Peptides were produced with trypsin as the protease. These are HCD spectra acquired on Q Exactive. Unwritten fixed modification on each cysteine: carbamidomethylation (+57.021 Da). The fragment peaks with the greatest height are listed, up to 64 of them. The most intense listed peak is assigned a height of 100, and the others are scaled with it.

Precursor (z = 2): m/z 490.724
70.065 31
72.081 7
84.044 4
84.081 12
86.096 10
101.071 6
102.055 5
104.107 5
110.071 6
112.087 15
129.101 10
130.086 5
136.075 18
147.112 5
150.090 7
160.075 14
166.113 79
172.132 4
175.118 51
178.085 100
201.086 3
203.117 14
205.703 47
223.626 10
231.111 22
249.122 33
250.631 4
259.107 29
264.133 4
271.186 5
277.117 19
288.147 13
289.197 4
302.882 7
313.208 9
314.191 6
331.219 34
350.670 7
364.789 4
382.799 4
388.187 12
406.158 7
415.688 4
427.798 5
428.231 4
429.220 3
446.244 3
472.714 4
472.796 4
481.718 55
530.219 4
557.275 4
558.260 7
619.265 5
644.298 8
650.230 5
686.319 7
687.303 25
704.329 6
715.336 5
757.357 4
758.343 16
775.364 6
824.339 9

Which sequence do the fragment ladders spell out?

Precursor m/z = 490.724, charge = 2+, neutral mass = 979.433 Da.

y ladder from the C-terminus, baseline water + proton = 19.018:
y1 175.118: +156.100 = R
y2 331.219: +156.101 = R
y3 446.244: +115.025 = D
y5 704.329: +258.085 = maybe E + E
y6 775.364: +71.035 = A
From the last y ion to the whole peptide (MH+): 205.08 = Y with the terminal +42.01

b ladder as read from the N-terminus, with a proton (1.007) as the base:
b2 277.117: +276.110 = a gap that could be E + F
b3 406.158: +129.041 = E
b5 650.230: +244.072 = a gap that could be D + E, or M(+15.99) + P
Spacing between the final b ion and MH+ minus water: 312.20 = maybe R + R

Between the cleavages of b 406.158 and y 446.244, by the precursor mass: 129.05 = E

Assigned peptide (ac)-YAEEDRR, theoretical mass 979.436 Da.

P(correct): 90%
Assigned peaks:
84.04: immonium E-H2O
102.06: immonium E
112.09: immonium R-NH3
136.08: immonium Y
175.12: y1
178.09: a1
201.09: internal-AE
249.12: a2
259.11: b2-H2O
277.12: b2
288.15: y4++
313.21: y2-H2O
314.19: y2-NH3
331.22: y2
388.19: y6++
406.16: b3
428.23: y3-H2O
429.22: y3-NH3
446.24: y3
481.72: precursor-H2O++
530.22: internal-EEDR
557.28: y4-H2O
558.26: y4-NH3
650.23: b5
686.32: y5-H2O
687.30: y5-NH3
704.33: y5
757.36: y6-H2O
758.34: y6-NH3
775.36: y6